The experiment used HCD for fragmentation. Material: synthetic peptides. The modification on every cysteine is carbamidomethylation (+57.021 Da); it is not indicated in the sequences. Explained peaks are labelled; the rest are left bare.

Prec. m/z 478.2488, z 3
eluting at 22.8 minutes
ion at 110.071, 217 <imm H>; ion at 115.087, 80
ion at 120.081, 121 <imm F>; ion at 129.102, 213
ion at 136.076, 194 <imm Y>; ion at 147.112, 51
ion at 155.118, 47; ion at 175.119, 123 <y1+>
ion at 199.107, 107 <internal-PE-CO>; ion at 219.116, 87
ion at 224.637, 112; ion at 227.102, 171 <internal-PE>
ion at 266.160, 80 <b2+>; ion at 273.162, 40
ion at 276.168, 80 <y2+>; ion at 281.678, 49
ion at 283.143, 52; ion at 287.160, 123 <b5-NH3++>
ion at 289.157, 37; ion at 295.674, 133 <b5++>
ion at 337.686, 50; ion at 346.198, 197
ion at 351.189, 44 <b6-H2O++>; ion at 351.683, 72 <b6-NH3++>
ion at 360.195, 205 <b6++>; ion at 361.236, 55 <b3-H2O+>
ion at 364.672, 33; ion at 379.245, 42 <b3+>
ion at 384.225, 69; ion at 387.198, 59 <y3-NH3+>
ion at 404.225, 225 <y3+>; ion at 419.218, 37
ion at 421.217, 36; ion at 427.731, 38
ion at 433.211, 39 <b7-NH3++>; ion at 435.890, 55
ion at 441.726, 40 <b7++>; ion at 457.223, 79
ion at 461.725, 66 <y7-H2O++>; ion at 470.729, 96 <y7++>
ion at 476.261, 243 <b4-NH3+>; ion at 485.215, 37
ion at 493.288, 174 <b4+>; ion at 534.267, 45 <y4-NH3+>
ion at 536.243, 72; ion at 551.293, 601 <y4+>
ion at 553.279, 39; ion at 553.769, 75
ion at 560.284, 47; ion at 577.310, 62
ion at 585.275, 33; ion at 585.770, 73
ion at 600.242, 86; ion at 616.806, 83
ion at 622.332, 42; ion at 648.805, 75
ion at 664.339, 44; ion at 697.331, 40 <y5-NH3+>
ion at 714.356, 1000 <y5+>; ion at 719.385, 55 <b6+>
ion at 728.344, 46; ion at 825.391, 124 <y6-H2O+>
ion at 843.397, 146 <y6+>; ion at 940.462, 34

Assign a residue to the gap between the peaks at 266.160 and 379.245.
The observed gap, 113.085, agrees with the residue mass of leucine or isoleucine (L/I), 113.084.

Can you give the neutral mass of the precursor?
Take the m/z, subtract 1.00728, multiply what remains by 3, and you get 1431.725 Da.

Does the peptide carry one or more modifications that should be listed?
Negative.

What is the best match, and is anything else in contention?
HKLNPEYFQTR
Est. probability: 99%

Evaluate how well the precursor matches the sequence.
The theoretical m/z is 478.2492, which gives an error of -0.9 ppm.

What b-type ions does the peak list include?
b2, b3, b4, b5, b6 and b7.

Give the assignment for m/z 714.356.
The ion y5+ gives the peak at m/z 714.356; it corresponds to the last 5 residues (YFQTR), charge 1+.